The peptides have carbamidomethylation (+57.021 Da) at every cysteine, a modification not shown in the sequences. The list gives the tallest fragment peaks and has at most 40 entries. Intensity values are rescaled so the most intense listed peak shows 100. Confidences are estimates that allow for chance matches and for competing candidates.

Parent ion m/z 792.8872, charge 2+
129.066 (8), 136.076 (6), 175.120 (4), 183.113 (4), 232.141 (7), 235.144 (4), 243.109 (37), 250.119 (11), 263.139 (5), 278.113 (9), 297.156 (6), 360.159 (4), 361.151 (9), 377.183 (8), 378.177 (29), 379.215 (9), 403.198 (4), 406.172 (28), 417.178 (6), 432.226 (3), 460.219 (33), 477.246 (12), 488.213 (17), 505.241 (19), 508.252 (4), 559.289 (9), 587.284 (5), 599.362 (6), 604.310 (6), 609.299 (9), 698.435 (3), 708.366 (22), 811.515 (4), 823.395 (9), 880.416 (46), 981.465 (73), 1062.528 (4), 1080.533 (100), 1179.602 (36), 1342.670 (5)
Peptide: GANYVVTGDVTEFGR
Reliability: 0.99
Modified residues: none
Formula: C69H105N19O24
Calculated monoisotopic mass: 1583.7580 Da
Error: +1.2 ppm
Bonds covered: 12 of 14
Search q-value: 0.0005
Protein match: Curli production assembly/transport component CsgG family protein (C7S16_3768, A0AAW9D706)
Residues: 116-130
Explained peaks:
175.120  y1
232.141  y2
508.252  y4
609.299  y5
708.366  y6
823.395  y7
880.416  y8
981.465  y9
1080.533  y10
1179.602  y11
1342.670  y12
129.066  b2
243.109  b3
406.172  b4
505.241  b5
604.310  b6
403.198  y7-18^2
1062.528  y10-18
488.213  b5-17
587.284  b6-17
378.177  a4
477.246  a5
235.144  internal YV-28
250.119  internal NY-28
263.139  internal YV
278.113  internal NY
377.183  internal NYV
136.076  imm. Y

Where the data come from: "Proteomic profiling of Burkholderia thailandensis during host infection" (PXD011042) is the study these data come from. The study's record names Homo sapiens and Burkholderia thailandensis. Sample conditions: extract: total lysate (input); fraction: gel band 9. Enzyme used for proteolysis: trypsin. The instrument in this experiment was Q Exactive.